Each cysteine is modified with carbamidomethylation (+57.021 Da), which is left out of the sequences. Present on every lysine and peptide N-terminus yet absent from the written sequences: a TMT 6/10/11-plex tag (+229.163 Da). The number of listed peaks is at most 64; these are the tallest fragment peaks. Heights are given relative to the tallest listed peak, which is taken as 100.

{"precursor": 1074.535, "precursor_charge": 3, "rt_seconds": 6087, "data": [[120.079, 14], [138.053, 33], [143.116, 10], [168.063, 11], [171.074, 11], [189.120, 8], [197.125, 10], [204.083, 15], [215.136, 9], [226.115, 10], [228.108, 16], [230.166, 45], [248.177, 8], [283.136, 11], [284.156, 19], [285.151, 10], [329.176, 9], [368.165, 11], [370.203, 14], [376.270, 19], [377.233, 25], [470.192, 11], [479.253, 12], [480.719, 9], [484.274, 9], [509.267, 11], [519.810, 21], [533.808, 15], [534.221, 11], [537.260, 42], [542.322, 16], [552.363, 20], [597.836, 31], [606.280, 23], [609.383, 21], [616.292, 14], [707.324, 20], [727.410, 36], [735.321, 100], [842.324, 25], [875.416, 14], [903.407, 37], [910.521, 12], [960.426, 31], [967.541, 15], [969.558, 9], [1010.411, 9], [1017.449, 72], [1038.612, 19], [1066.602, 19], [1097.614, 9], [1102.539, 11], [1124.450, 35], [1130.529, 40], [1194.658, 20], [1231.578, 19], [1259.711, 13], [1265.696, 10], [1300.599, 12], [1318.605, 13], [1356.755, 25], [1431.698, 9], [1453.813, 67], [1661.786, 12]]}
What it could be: unknown
Measured neutral mass: 3220.583 Da

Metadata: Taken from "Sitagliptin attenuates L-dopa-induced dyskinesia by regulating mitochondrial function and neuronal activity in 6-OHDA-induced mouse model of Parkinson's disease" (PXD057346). Organism(s): Mus musculus. Experimental condition: run type: fraction series; material: striatum; mixed conditions: vehicle + L-dopa and sitagliptin + L-dopa; fraction: fraction 09. Proteins were proteolysed with trypsin. The peptide ions were fragmented by HCD; the mass spectrometer was Orbitrap Exploris 240.